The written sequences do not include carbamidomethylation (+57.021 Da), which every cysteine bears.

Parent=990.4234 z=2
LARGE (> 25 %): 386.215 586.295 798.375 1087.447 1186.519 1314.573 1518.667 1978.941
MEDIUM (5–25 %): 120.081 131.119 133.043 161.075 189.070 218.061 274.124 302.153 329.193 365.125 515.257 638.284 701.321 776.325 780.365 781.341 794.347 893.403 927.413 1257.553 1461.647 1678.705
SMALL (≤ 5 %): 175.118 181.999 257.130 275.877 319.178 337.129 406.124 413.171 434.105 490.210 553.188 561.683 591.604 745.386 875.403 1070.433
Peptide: GMLCGFGAVCEPN[Deamidated]AEGPGR
Confidence: 99%
Formula: C81H126N24O28S3 | Calculated mass: 1978.8336 Da | Backbone bonds with an ion: 16 of 18 | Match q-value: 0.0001 | Source protein: Agrin (AGRN, O00468) | Location: 174-192 | Neutral mass: 1978.832 Da
Assigned peaks: immonium F (120.081), immonium C(cam) (133.043), a2 (161.075), y1 (175.118), b2 (189.070), internal-CG (218.061), internal-LC (274.124), b3 (302.153), y3 (329.193), internal-CGF (365.125), y4 (386.215), y5 (515.257), y6 (586.295), y7 (701.321), b8-H2O (776.325), y8-H2O (780.365), y8-NH3 (781.341), y8 (798.375), b9 (893.403), y9 (927.413), y10-NH3 (1070.433), y10 (1087.447), y11 (1186.519), y12 (1257.553), y13 (1314.573), y14 (1461.647), y15 (1518.667), y16 (1678.705)

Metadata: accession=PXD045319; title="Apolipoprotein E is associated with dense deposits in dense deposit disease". The sample originates from Homo sapiens. Recorded for this sample: material: laser-microdissected glomeruli (FFPE kidney biopsy). Proteolysis: trypsin.